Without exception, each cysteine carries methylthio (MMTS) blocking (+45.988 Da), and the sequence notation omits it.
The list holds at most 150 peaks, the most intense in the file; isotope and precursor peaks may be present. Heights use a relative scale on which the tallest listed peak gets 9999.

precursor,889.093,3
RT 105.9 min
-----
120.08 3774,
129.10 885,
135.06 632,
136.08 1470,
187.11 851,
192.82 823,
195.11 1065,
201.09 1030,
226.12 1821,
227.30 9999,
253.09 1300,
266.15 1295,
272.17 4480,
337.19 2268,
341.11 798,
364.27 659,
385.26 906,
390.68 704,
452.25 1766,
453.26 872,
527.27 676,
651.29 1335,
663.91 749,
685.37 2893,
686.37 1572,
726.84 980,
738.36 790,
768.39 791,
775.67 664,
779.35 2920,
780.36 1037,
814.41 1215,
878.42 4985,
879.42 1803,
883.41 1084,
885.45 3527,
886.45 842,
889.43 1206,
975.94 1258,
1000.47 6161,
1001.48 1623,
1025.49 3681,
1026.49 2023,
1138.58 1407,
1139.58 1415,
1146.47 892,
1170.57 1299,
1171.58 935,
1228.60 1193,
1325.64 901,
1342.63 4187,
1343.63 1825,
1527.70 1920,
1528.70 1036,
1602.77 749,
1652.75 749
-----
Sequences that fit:
1) DHPGMIQVFLGQN[Deamidated]GGLDAEGNELPR 40%
Fragment ions: y9 at 1000.47, b8 at 878.42, y2 at 272.17, y13 at 1342.63, Imm-F at 120.08, b9 at 1025.49, y8 at 885.45, b7 at 779.35, y6 at 685.37, b9 isotope at 1026.49, y15 at 1527.70, y13 isotope at 1343.63, b8 isotope at 879.42, y9 isotope at 1001.48, y6 isotope at 686.37, b10 isotope at 1139.58, b10 at 1138.58, b6 at 651.29, b2 at 253.09, y11 at 1170.57, y7 at 814.41, b7 isotope at 780.36, y15 isotope at 1528.70, int AE at 201.09, y14-H2O++ at 726.84, y11 isotope at 1171.58, y3 at 385.26, y8 isotope at 886.45, int PGMIQ at 527.27

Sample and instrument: Derived from Arabidopsis thaliana. Conditions of this sample: strain: Col-0; material: seedlings, 7-day-old; extract: streptavidin pull-down of biotinylated proteins, on-bead trypsin digest. Enzymatic digestion was performed using trypsin. Fragmentation by HCD; spectra measured on Orbitrap Exploris 480.